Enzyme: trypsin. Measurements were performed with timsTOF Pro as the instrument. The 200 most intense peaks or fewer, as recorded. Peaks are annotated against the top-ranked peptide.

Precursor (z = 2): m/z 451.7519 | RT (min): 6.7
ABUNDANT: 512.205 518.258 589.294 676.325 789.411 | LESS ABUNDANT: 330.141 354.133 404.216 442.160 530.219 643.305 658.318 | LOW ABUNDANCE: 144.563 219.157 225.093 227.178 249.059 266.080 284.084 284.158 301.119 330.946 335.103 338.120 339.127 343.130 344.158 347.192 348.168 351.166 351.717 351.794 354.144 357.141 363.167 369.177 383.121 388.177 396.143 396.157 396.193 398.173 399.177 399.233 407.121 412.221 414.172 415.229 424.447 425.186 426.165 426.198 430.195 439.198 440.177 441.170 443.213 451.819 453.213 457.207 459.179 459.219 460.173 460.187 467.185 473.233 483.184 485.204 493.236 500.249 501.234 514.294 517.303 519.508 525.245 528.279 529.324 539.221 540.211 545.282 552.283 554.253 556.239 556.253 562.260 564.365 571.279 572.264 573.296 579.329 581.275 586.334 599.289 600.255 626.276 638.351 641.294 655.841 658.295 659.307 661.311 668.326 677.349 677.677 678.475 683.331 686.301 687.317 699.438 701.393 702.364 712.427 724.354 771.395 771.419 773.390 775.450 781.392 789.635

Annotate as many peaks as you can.
227.18 is b2; 330.14 is int(SANG); 347.19 is y3; 404.22 is y4; 500.25 is y5-H2O; 501.23 is y5-NH3; 518.26 is y5; 571.28 is y6-H2O; 572.26 is y6-NH3; 589.29 is y6; 658.32 is y7-H2O; 659.31 is y7-NH3; 668.33 is b7-NH3; 676.33 is y7; 771.40 is y8-H2O; 789.41 is y8

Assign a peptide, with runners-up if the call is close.
* ILSANGEAK (99%)